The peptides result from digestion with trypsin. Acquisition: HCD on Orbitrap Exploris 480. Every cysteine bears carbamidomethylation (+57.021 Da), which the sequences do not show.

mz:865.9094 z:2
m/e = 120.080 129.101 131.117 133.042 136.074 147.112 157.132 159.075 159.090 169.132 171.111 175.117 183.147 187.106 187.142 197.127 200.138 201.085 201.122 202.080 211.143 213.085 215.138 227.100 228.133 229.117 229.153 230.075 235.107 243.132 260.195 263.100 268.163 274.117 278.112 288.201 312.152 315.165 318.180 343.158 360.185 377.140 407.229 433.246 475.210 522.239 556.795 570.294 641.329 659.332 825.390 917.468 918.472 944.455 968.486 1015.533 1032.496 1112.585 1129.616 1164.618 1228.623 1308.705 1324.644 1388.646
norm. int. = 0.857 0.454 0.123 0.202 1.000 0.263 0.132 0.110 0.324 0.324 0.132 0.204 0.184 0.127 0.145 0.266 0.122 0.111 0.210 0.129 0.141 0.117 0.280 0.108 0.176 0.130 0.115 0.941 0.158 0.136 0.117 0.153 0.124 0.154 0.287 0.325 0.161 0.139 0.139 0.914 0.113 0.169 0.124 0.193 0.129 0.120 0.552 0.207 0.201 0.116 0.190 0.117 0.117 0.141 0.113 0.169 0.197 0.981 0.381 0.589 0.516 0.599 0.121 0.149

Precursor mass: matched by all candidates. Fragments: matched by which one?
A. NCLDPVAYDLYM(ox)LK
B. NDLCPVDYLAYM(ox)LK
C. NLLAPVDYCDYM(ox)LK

It is B, NDLCPVDYLAYM(ox)LK. Matched b and y ion counts: 6 for A, 11 for B and 5 for C.

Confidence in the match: very high, 99%
Fragment ions: y1-H2O 129.101 | immonium C(cam) 133.042 | immonium Y 136.074 | y1 147.112 | a2 202.080 | b2 230.075 | y2 260.195 | int. PVD 312.152 | a3 315.165 | b3 343.158 | y3 407.229 | y4 570.294 | y5 641.329 | int. PVDYLA 659.332 | y7 917.468 | y7 13C 918.472 | y8 1032.496 | y10-CH4SO 1164.618 | y10 1228.623 | y11-CH4SO 1324.644 | y11 1388.646